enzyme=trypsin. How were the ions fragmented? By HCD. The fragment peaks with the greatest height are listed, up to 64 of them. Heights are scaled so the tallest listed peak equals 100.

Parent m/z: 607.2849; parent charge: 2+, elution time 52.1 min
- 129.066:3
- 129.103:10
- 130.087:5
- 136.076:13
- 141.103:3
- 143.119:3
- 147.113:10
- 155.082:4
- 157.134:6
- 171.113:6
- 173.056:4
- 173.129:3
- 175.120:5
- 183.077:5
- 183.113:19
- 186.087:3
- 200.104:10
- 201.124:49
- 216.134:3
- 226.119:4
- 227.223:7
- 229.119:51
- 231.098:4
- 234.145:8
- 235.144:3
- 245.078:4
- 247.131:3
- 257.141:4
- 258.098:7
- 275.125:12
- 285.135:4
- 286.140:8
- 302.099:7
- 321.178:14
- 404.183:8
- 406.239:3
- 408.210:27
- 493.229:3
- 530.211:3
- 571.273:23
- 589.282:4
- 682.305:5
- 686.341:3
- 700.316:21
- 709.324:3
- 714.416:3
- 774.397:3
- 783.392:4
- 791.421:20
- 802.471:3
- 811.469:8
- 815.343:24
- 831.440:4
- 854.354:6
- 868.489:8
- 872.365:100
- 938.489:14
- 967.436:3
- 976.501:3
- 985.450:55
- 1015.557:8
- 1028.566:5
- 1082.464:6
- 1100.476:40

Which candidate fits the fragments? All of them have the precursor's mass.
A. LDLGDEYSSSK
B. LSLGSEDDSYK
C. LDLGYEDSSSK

A, LDLGDEYSSSK. Matched b and y ion counts: 13 for A, 3 for B and 10 for C.

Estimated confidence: 99%
Fragment ions: 129.103 is y1-18, 130.087 is y1-17, 136.076 is Y immonium, 143.119 is int. LG-28, 147.113 is y1, 171.113 is int. LG, 173.056 is int. GD, 201.124 is a2, 216.134 is y2-18, 229.119 is b2, 234.145 is y2, 245.078 is int. DE, 286.140 is y5(2+), 302.099 is int. GDE, 321.178 is y3, 408.210 is y4, 493.229 is y9(2+), 571.273 is y5, 682.305 is y6-18, 700.316 is y6, 815.343 is y7, 854.354 is y8-18, 872.365 is y8, 967.436 is y9-18, 985.450 is y9, 1082.464 is y10-18, 1100.476 is y10